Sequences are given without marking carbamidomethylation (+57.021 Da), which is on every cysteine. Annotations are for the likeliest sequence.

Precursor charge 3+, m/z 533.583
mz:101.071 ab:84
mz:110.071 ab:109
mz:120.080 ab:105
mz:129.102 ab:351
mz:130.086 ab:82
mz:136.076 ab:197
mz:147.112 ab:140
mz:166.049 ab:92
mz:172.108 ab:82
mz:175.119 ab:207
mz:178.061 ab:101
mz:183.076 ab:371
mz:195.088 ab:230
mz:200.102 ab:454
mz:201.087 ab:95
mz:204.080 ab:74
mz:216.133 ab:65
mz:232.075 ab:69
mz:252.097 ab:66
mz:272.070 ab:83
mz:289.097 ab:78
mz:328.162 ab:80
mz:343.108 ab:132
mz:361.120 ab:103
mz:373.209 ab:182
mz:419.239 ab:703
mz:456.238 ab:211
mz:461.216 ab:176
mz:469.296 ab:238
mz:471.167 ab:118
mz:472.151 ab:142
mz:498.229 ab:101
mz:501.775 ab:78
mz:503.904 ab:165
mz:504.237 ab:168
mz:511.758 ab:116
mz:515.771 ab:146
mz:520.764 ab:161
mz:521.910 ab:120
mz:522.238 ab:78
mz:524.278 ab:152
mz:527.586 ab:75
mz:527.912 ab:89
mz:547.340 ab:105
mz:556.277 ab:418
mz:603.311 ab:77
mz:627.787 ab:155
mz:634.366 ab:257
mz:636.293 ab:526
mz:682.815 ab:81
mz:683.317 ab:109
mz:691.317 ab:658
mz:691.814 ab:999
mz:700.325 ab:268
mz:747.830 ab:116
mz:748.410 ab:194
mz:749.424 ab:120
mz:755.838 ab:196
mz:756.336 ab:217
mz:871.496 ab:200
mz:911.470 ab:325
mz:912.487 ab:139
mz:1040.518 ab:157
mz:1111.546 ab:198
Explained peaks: {"691.814": "y11-NH3++", "419.239": "y3+", "691.317": "y11-H2O++", "636.293": "y10++", "200.102": "b2+", "556.277": "y9++", "183.076": "b2-NH3+", "911.470": "y7+", "700.325": "y11++", "634.366": "y5+", "756.336": "y12-NH3++ M+1", "456.238": "y7++", "175.119": "y1+", "1111.546": "y9+", "136.076": "Y immonium", "755.838": "y12-NH3++", "748.410": "y6+", "520.764": "y8++", "1040.518": "y8+", "627.787": "y10-NH3++", "471.167": "b4-NH3+", "511.758": "y8-H2O++", "120.080": "F immonium", "547.340": "y4+", "201.087": "int. AE", "527.912": "precursor-NH3+++", "101.071": "Q immonium", "172.108": "a2+", "328.162": "b3+", "289.097": "int. QC", "527.586": "precursor-H2O+++", "204.080": "int. CA-CO", "232.075": "int. CA", "216.133": "int. SK"}
Proposed peptides:
- AQQCAEYNSKPFR	99%
PTMs: only the fixed ones
Theoretical neutral mass: 1597.7307 Da
Matched intensity: 67%
Bonds covered: 10 of 12
Precursor neutral mass: 1597.727 Da
Order taken from the database: A1-Q2, P11-F12

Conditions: Conditions of this sample: run type: standard. Tandem mass spectra were obtained by HCD. These are synthetic peptides, not a digest.